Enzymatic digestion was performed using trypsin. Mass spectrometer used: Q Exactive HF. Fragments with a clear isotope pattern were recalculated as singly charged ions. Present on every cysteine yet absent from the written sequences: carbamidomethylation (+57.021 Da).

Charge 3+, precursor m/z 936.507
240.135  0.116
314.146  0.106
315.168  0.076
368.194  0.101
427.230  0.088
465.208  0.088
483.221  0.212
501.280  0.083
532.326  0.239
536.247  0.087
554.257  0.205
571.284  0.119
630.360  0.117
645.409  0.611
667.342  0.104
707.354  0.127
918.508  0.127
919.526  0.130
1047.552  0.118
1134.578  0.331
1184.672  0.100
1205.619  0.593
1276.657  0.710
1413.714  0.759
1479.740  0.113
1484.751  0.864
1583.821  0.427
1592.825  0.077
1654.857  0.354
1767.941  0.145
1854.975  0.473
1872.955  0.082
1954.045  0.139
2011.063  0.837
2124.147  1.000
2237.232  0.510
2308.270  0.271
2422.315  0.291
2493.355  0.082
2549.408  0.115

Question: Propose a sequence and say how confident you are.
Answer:
#1 GSLGANAILGVSLAVAHAASEASDLPLFR, 99%

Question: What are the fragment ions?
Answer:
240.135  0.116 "b_3-H2O"
314.146  0.106 "int(GANA)"
315.168  0.076 "b_4"
368.194  0.101 "b_5-H2O"
427.230  0.088 "?"
465.208  0.088 "?"
483.221  0.212 "b_6-NH3"
501.280  0.083 "?"
532.326  0.239 "y_4"
536.247  0.087 "?"
554.257  0.205 "b_7-NH3"
571.284  0.119 "b_7"
630.360  0.117 "?"
645.409  0.611 "y_5"
667.342  0.104 "b_8-NH3"
707.354  0.127 "?"
918.508  0.127 "y_8"
919.526  0.130 "?"
1047.552  0.118 "y_9"
1134.578  0.331 "y_10"
1184.672  0.100 "?"
1205.619  0.593 "y_11"
1276.657  0.710 "y_12"
1413.714  0.759 "y_13"
1479.740  0.113 "?"
1484.751  0.864 "y_14"
1583.821  0.427 "y_15"
1592.825  0.077 "?"
1654.857  0.354 "y_16"
1767.941  0.145 "y_17"
1854.975  0.473 "y_18"
1872.955  0.082 "?"
1954.045  0.139 "y_19"
2011.063  0.837 "y_20"
2124.147  1.000 "y_21"
2237.232  0.510 "y_22"
2308.270  0.271 "y_23"
2422.315  0.291 "y_24"
2493.355  0.082 "y_25"
2549.408  0.115 "?"